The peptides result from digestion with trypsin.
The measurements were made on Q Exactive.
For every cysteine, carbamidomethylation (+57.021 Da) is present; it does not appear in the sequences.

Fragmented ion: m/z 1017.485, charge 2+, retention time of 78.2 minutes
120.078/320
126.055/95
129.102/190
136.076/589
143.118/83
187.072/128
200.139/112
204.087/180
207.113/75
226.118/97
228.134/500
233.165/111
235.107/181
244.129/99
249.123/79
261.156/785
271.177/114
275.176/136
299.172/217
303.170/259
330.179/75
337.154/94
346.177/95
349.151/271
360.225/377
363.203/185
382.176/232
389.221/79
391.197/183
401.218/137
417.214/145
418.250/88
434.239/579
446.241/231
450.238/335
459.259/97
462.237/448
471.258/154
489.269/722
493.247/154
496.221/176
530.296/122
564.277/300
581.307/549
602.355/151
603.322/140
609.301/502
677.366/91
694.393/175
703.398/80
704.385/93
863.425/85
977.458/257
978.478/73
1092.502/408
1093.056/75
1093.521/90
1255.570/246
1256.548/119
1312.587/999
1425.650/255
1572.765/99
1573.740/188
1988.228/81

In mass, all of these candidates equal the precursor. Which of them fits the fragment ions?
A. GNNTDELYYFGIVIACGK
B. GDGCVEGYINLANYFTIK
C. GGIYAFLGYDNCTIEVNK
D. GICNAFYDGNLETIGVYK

Answer: C

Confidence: near certain
Identified fragments:
* 129.102 = y1-18
* 136.076 = Y immonium
* 200.139 = a3
* 207.113 = int. YA-28
* 228.134 = b3
* 235.107 = int. YA
* 244.129 = y2-17
* 261.156 = y2
* 360.225 = y3
* 363.203 = a4
* 382.176 = int. YAF
* 389.221 = int. AFLG
* 391.197 = b4
* 434.239 = a5
* 462.237 = b5
* 471.258 = y4-18
* 489.269 = y4
* 581.307 = a6
* 602.355 = y5
* 609.301 = b6
* 703.398 = y6
* 704.385 = b7-18
* 863.425 = y7
* 977.458 = y8
* 1092.502 = y9
* 1255.570 = y10
* 1312.587 = y11
* 1425.650 = y12
* 1572.765 = y13